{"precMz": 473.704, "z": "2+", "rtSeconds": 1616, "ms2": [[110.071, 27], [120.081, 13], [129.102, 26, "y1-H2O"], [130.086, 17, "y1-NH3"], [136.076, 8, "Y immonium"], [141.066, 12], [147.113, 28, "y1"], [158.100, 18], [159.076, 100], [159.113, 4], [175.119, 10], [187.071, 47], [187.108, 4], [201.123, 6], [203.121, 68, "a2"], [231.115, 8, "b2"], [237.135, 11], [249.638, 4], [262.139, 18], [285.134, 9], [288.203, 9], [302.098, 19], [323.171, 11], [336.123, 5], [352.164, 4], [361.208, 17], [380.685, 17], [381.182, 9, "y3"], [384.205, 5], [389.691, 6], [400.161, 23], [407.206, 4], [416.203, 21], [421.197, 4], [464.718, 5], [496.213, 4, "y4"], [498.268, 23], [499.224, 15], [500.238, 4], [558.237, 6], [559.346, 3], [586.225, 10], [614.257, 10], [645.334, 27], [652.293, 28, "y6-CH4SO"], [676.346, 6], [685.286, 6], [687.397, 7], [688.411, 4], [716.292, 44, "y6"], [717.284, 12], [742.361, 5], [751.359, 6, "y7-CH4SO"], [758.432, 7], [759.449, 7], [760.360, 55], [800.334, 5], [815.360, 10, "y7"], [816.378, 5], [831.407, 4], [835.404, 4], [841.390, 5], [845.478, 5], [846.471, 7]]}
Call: MVGYDM[Oxidation]SK - confident, 99%
Modified residues: oxidation on M6
Formula: C39H63N9O14S2
Monoisotopic mass: 945.3936 Da
Explained intensity: 27%
Bonds covered: 5 of 7
Observed mass: 945.393 Da
Probable co-eluting peptide: DADFHVDK (2+), giving b2 187.07, y2 262.14, b3 302.10, y3 361.21, y4 498.27, b5 586.23, y5 645.33, y6 760.36

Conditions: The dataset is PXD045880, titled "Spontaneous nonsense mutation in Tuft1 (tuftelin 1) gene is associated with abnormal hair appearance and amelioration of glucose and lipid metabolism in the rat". The sample derives from Rattus norvegicus. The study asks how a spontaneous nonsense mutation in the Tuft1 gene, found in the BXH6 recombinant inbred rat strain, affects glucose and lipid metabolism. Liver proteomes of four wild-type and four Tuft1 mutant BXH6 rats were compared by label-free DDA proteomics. Recorded for this sample: strain: BXH6 recombinant inbred; material: liver; genotype: wild type. Digested with trypsin. Instrument used: Orbitrap Exploris 480. Fragmentation used: HCD.